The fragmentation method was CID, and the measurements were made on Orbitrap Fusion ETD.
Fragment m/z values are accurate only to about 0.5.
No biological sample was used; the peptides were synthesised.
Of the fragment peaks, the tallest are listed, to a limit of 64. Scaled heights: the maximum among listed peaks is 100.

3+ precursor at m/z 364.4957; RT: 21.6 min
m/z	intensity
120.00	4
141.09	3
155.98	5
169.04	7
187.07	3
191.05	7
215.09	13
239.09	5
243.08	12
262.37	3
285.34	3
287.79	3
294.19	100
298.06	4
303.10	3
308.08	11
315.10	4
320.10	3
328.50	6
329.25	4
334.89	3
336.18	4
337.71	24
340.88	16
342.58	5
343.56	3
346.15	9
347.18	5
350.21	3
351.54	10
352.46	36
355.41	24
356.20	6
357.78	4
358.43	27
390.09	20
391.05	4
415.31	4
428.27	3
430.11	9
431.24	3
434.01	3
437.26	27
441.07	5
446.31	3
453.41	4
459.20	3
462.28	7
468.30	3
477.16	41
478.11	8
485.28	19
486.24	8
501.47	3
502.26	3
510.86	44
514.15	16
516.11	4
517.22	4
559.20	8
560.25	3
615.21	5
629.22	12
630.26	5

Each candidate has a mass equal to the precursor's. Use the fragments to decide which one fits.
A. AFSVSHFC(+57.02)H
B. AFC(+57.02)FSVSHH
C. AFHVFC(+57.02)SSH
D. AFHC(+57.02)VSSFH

Choose D, AFHC(+57.02)VSSFH. Matched b and y ions: 6 for A, 5 for B, 6 for C and 13 for D.

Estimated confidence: 99%
Labelled peaks:
120.00,immonium F
155.98,y(1)
303.10,y(2)
308.08,b(5)^2
340.88,y(8)^3
351.54,b(6)^2
390.09,y(3)
391.05,y(3) isotope
437.26,y(7)^2
477.16,y(4)
478.11,y(4) isotope
510.86,y(8)^2
516.11,b(4)
615.21,b(5)